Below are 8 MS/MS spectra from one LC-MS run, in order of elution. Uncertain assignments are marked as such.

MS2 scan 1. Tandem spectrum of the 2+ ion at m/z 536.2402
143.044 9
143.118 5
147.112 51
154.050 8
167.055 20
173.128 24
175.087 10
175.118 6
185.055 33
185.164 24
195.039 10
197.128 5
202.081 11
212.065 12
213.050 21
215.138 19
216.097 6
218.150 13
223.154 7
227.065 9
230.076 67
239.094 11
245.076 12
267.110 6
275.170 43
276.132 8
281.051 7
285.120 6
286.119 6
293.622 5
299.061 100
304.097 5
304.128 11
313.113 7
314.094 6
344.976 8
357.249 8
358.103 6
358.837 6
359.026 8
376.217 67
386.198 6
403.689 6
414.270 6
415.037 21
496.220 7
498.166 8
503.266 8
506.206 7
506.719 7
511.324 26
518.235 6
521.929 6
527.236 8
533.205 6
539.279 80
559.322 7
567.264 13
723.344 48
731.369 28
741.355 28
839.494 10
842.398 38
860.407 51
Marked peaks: 147.112 (y1+), 218.150 (y2+), 275.170 (y3+), 376.217 (y4+), 539.279 (y5+), 741.355 (y6+), 842.398 (y7+), 230.076 (b2+), 533.205 (b4+), 723.344 (y6-H2O+), 212.065 (b2-H2O+), 213.050 (b2-NH3+), 313.113 (b3-H2O+), 314.094 (b3-NH3+), 202.081 (a2+), 527.236 (parent-H2O++), 216.097 (NT internal), 276.132 (TW[Oxidation]-CO internal), 286.119 (TW[Oxidation]-H2O internal), 304.128 (TW[Oxidation] internal)
First choice: DNTW[Oxidation]YTGAK
Chance of being right: 90%
Lower-ranked matches: none
Elemental formula: C47H66N12O17
Calculated monoisotopic mass: 1070.4669 Da
Neutral mass: 1070.466 Da

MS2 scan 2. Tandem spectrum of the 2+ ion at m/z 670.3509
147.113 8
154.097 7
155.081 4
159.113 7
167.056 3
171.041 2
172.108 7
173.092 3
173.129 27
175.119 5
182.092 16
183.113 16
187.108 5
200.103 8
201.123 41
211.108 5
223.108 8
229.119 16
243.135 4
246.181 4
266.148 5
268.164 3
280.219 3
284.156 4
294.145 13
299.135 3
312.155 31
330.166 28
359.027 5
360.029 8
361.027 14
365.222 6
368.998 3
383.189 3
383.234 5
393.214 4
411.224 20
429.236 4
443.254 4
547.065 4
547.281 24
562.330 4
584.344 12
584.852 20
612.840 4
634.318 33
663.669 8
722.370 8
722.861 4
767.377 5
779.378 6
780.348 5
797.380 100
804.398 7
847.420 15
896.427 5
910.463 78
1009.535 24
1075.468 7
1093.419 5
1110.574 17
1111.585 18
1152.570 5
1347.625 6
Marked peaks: 175.119 (y1+), 547.281 (y5+), 634.318 (y6+), 797.380 (y7+), 910.463 (y8+), 1009.535 (y9+), 1110.574 (y10+), 229.119 (b2+), 330.166 (b3+), 429.236 (b4+), 779.378 (y7-H2O+), 780.348 (y7-NH3+), 211.108 (b2-H2O+), 312.155 (b3-H2O+), 411.224 (b4-H2O+), 201.123 (a2+), 1111.585 (y10+ 13C)
First choice: EVTVLYSPSSTR selected as M+1
Chance of being right: 99%
Lower-ranked matches: none
Elemental formula: C58H95N15O21
Calculated monoisotopic mass: 1337.6827 Da
Neutral mass: 1338.687 Da (M+1 peak)

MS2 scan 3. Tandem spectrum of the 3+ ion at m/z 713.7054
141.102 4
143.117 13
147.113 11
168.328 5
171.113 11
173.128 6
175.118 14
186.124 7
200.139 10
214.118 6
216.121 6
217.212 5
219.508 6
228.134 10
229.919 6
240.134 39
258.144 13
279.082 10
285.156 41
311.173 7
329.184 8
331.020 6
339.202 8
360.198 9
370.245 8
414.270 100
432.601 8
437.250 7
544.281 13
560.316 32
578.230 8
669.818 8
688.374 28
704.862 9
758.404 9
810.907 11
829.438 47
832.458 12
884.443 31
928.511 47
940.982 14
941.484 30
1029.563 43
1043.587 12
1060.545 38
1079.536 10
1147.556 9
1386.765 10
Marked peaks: 175.118 (y1+), 360.198 (y3+), 560.316 (y5+), 688.374 (y6+), 1043.587 (y9+), 810.907 (y14++), 884.443 (y15++), 940.982 (y16++), 258.144 (b3+), 240.134 (b3-H2O+), 285.156 (VAN internal), 941.484 (y16++ 13C)
First choice: GTVIFTSHDHELIQTVANR selected as M+1
Chance of being right: 90%
Lower-ranked matches: none
Elemental formula: C93H148N28O30
Calculated monoisotopic mass: 2137.0916 Da
Neutral mass: 2138.094 Da (M+1 peak)

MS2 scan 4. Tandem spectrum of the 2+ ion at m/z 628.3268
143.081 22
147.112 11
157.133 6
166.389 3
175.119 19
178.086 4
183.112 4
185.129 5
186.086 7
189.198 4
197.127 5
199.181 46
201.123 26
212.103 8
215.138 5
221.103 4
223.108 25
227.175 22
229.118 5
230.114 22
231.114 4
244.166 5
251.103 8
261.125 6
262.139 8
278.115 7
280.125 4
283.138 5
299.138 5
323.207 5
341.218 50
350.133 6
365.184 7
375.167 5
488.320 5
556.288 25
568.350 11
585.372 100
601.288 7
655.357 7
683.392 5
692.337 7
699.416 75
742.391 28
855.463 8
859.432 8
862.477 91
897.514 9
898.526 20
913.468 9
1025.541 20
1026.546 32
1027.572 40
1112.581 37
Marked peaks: 175.119 (y1+), 488.320 (y4+), 585.372 (y5+), 699.416 (y6+), 862.477 (y7+), 1025.541 (y8+), 1112.581 (y9+), 143.081 (b2+), 230.114 (b3+), 568.350 (y5-NH3+), 212.103 (b3-H2O+), 375.167 (b4-H2O+), 183.112 (SL-H2O internal), 199.181 (LL-CO internal), 201.123 (SL internal), 223.108 (SY-CO internal), 227.175 (LL internal), 251.103 (SY internal), 278.115 (YN internal), 299.138 (NPS internal), 1026.546 (y8+ 13C)
First choice: AASYYNPSLLR selected as M+1
Chance of being right: 99%
Lower-ranked matches: none
Elemental formula: C57H87N15O17
Calculated monoisotopic mass: 1253.6404 Da
Neutral mass: 1254.639 Da (M+1 peak)

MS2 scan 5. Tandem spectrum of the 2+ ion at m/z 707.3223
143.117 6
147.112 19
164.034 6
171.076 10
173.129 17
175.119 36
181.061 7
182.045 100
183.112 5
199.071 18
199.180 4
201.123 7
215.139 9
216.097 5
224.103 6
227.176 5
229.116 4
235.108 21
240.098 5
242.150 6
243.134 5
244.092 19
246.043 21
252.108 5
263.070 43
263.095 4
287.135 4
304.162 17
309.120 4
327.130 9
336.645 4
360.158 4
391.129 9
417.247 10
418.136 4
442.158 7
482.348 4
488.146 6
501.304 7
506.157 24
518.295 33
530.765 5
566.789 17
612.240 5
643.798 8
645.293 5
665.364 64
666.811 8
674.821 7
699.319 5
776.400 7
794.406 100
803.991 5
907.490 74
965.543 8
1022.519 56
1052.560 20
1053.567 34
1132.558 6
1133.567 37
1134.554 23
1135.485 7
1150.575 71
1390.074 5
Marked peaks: 175.119 (y1+), 304.162 (y2+), 417.247 (y3+), 518.295 (y4+), 665.364 (y5+), 794.406 (y6+), 907.490 (y7+), 1022.519 (y8+), 1150.575 (y9+), 263.070 (b2+), 391.129 (b3+), 506.157 (b4+), 287.135 (y2-NH3+), 776.400 (y6-H2O+), 1132.558 (y9-H2O+), 566.789 (y9-H2O++), 199.071 (b2-CH4SO+), 327.130 (b3-CH4SO+), 442.158 (b4-CH4SO+), 488.146 (b4-H2O+), 674.821 (parent-CH4SO++), 215.139 (TI internal), 216.097 (QD-CO internal), 243.134 (IE internal), 244.092 (QD internal), 1133.567 (y9-H2O+ 13C)
First choice: DM[Oxidation]QDIEFTIER selected as M+1
Chance of being right: 99%
Lower-ranked matches: none
Elemental formula: C59H93N15O23S
Calculated monoisotopic mass: 1411.6289 Da
Neutral mass: 1412.630 Da (M+1 peak)

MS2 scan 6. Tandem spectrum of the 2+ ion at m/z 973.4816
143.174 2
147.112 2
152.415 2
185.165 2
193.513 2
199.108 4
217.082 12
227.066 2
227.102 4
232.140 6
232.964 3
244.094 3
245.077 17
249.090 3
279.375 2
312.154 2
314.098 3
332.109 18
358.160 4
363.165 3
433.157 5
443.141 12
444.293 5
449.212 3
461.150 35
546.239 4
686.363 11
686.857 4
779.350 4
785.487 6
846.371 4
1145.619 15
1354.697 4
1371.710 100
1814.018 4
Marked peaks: 232.140 (y2+), 444.293 (y4+), 785.487 (y7+), 1145.619 (y11+), 1371.710 (y13+), 686.363 (y13++), 217.082 (b2+), 332.109 (b3+), 461.150 (b4+), 314.098 (b3-H2O+), 443.141 (b4-H2O+), 433.157 (a4+), 199.108 (PE-CO internal), 227.066 (ED-H2O internal), 227.102 (PE internal), 245.077 (ED internal), 358.160 (DEI internal)
First choice: SEDEIPESGTDEVILVGR selected as M+1
Chance of being right: 90%
Lower-ranked matches: none
Elemental formula: C81H133N21O34
Calculated monoisotopic mass: 1943.9324 Da
Neutral mass: 1944.949 Da (M+1 peak)

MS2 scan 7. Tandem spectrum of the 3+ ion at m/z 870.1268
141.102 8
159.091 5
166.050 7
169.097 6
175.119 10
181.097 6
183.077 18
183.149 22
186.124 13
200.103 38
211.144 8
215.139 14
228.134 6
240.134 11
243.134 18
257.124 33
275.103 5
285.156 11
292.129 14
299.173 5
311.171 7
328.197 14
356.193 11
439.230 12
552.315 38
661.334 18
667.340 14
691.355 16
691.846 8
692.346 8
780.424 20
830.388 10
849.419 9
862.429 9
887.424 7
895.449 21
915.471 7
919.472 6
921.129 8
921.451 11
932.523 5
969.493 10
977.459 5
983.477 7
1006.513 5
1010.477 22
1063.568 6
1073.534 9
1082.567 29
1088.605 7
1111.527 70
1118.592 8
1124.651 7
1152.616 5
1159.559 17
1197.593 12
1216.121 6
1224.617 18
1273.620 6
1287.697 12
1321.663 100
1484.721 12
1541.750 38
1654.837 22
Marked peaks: 175.119 (y1+), 439.230 (y3+), 552.315 (y4+), 667.340 (y5+), 780.424 (y6+), 895.449 (y7+), 1010.477 (y8+), 1111.527 (y9+), 1224.617 (y10+), 1321.663 (y11+), 661.334 (y11++), 1484.721 (y12+), 1541.750 (y13+), 1654.837 (y14+), 1006.513 (y17++), 200.103 (b2+), 257.124 (b3+), 356.193 (b4+), 1124.651 (b11+), 1287.697 (b12+), 183.077 (b2-NH3+), 328.197 (a4+), 183.149 (PI-CO internal), 211.144 (PI internal), 215.139 (LT internal), 228.134 (VQ internal), 285.156 (QGV internal)
First choice: AQGVQLTAK[Carbamidomethyl]LGYPITDDLDIYTR
Chance of being right: 70%
Lower-ranked matches: none
Neutral mass: 2607.359 Da

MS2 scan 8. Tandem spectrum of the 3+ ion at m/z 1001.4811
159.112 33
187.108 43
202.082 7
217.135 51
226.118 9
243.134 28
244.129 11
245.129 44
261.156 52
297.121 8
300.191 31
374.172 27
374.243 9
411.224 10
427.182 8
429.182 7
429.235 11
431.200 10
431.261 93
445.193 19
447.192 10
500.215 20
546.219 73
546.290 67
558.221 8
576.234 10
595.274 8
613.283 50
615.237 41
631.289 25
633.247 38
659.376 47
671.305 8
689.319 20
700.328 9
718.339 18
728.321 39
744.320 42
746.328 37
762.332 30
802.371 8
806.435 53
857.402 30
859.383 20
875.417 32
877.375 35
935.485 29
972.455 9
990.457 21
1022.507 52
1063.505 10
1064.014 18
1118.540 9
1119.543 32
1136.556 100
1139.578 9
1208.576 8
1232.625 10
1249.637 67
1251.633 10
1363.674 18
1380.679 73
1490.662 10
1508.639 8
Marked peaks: 261.156 (y2+), 374.243 (y3+), 431.261 (y4+), 546.290 (y5+), 659.376 (y6+), 806.435 (y7+), 935.485 (y8+), 1022.507 (y9+), 1136.556 (y10+), 1249.637 (y11+), 1380.679 (y12+), 1063.505 (y19++), 187.108 (b2+), 300.191 (b3+), 429.235 (b4+), 631.289 (b6+), 762.332 (b7+), 875.417 (b8+), 972.455 (b9+), 1119.543 (b10+), 244.129 (y2-NH3+), 1118.540 (y10-H2O+), 1232.625 (y11-NH3+), 1363.674 (y12-NH3+), 411.224 (b4-H2O+), 613.283 (b6-H2O+), 744.320 (b7-H2O+), 857.402 (b8-H2O+), 159.112 (a2+), 202.082 (NS internal), 217.135 (PF-CO internal), 243.134 (LE internal), 245.129 (PF internal), 374.172 (PFE internal), 445.193 (LESD internal), 447.192 (SDML internal), 546.219 (PFEGD internal), 633.247 (PFEGDS internal), 1064.014 (y19++ 13C)
First choice: SVLESDMLPFEGDSIMINSEFLDGLNK selected as M+2
Chance of being right: 99%
Lower-ranked matches: none
Elemental formula: C131H206N30O46S2
Calculated monoisotopic mass: 2999.4144 Da
Neutral mass: 3001.421 Da (M+2 peak)

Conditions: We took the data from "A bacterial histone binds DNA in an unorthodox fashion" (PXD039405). The sample: organism: Bdellovibrio bacteriovorus; material: cells; extract: whole cell extract; method: Q Exactive, HCD, 120 min gradient. The digest was prepared with trypsin. Fragmented by HCD.